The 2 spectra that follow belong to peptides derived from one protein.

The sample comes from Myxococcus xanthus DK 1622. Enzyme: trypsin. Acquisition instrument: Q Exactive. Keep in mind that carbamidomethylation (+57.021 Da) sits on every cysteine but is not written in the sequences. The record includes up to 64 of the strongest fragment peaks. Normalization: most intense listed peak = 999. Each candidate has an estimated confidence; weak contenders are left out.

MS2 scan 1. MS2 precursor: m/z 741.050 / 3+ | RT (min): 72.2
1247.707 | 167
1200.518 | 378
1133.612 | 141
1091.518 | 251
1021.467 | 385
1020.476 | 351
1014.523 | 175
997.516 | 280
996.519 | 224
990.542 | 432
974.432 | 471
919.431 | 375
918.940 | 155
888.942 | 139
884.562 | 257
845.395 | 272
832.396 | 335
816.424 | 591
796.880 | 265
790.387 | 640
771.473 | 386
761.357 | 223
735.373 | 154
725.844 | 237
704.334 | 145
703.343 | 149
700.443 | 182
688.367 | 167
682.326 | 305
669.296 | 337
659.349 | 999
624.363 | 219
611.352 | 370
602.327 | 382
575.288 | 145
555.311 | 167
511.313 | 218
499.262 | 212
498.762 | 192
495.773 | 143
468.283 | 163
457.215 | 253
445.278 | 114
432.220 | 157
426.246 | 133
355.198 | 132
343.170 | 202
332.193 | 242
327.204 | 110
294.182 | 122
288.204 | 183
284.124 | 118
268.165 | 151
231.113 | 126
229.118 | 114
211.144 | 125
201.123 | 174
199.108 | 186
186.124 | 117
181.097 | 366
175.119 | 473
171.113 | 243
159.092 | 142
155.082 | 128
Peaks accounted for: 332.193: y(3), 445.278: y(4), 700.443: y(7), 771.473: y(8), 884.562: y(9), 511.313: y(10)(2+), 1247.707: y(12), 624.363: y(12)(2+), 997.516: y(18)(2+), 343.170: b(3), 457.215: b(4), 682.326: b(6), 845.395: b(7), 974.432: b(8), 1200.518: b(10), 669.296: b(11)(2+), 725.844: b(12)(2+), 761.357: b(13)(2+), 796.880: b(14)(2+), 832.396: b(15)(2+), 888.942: b(16)(2+), 735.373: precursor-NH3(3+), 327.204: internal LAAA
Leading candidate: RADNPQYEPEHLAAALLGQK
ID confidence: 99%

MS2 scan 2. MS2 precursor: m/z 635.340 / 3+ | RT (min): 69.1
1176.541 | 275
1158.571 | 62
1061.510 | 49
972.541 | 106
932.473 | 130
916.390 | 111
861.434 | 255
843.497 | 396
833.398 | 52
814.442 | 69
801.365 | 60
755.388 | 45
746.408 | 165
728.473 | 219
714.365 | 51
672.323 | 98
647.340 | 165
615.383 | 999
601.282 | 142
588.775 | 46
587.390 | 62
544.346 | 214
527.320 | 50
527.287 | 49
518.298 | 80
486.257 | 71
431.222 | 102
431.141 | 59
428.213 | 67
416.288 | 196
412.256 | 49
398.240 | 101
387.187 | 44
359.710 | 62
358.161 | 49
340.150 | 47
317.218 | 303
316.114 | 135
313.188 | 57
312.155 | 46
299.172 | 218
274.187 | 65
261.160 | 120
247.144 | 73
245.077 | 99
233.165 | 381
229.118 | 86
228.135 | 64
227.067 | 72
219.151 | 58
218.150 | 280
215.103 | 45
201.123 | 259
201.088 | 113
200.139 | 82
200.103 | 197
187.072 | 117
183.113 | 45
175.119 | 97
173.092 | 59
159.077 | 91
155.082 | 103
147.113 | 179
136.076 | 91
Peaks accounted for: 147.113: y(1), 218.150: y(2), 317.218: y(3), 416.288: y(4), 544.346: y(5), 615.383: y(6), 728.473: y(7), 843.497: y(8), 972.541: y(9), 261.160: b(2), 518.298: b(4), 647.340: b(5), 746.408: b(6), 861.434: b(7), 431.222: b(7)(2+), 932.473: b(8), 1061.510: b(9), 1176.541: b(10), 588.775: b(10)(2+), 200.139: y(2)-H2O, 201.123: y(2)-NH3, 527.320: y(5)-NH3, 672.323: b(12)-NH3(2+), 233.165: a(2), 159.077: internal DA-CO, 173.092: internal AE-CO, 187.072: internal DA, 200.103: internal AQ, 201.088: internal AE, 215.103: internal VD, 227.067: internal ED-H2O, 228.135: internal QV, 229.118: internal EV, 245.077: internal ED, 299.172: internal AQV, 313.188: internal IAQ, 316.114: internal DAE, 340.150: internal EEV-H2O, 358.161: internal EEV, 387.187: internal KEE, 398.240: internal AQVV, 412.256: internal IAQV, 428.213: internal DIAQ, 431.141: internal DAED, 486.257: internal KEEV
Leading candidate: FLKEEVDAEDIAQVVAK
ID confidence: 99%

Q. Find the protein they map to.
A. Chaperone protein ClpB (clpB, A0A7Y4IJ11).

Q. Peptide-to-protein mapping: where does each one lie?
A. RADNPQYEPEHLAAALLGQK (23-42), FLKEEVDAEDIAQVVAK (528-544).

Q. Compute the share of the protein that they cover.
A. The sequence coverage is 37 of 874 residues, equal to 4%.